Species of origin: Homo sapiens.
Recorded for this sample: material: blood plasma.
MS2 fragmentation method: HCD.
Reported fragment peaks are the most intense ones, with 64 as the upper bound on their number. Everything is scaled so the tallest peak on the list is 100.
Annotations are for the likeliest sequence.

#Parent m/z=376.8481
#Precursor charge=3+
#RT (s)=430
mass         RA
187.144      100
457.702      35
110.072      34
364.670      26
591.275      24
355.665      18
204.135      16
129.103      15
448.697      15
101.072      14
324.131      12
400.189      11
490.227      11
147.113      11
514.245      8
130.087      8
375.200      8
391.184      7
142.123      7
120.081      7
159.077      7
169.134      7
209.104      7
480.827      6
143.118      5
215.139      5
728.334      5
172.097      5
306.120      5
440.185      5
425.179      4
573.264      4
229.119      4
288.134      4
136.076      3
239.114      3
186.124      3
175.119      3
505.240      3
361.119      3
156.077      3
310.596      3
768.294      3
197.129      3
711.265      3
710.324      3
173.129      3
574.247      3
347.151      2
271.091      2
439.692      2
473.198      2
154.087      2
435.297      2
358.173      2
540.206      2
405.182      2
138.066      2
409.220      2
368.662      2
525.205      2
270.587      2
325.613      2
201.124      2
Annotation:
| m/z | ion |
|---|---|
| 147.113 | y1 |
| 204.135 | y2 |
| 375.200 | y4 |
| 490.227 | y5 |
| 591.275 | y6 |
| 728.334 | y7 |
| 364.670 | y7^2+ |
| 400.189 | y8^2+ |
| 457.702 | y9^2+ |
| 514.245 | y10^2+ |
| 215.139 | b2 |
| 129.103 | y1-H2O |
| 130.087 | y1-NH3 |
| 186.124 | y2-H2O |
| 358.173 | y4-NH3 |
| 473.198 | y5-NH3 |
| 573.264 | y6-H2O |
| 574.247 | y6-NH3 |
| 710.324 | y7-H2O |
| 355.665 | y7-H2O^2+ |
| 391.184 | y8-H2O^2+ |
| 448.697 | y9-H2O^2+ |
| 505.240 | y10-H2O^2+ |
| 197.129 | b2-H2O |
| 187.144 | a2 |
| 201.124 | internal-ID-CO |
| 209.104 | internal-AH |
| 229.119 | internal-ID |
| 239.114 | internal-HT |
| 324.131 | internal-DAH |
| 425.179 | internal-DAHT |
| 110.072 | Imm-H |
Likeliest peptide: TIDAHTN(+0.98)GNGK [85%]; TIDAHTNGN(+0.98)GK [15%]
These differ only in where the modification sits.
Modifications: deamidation on N7
Chemical formula: C45H73N15O19
Theoretical neutral mass: 1127.5207 Da
Error: +1.6 ppm
Share of listed intensity explained: 77%
Bond coverage: 9 of 10
Source protein: Apolipoprotein B-100 (APOB, P04114)
Observed mass: 1127.522 Da
Order taken from the database: G8-N9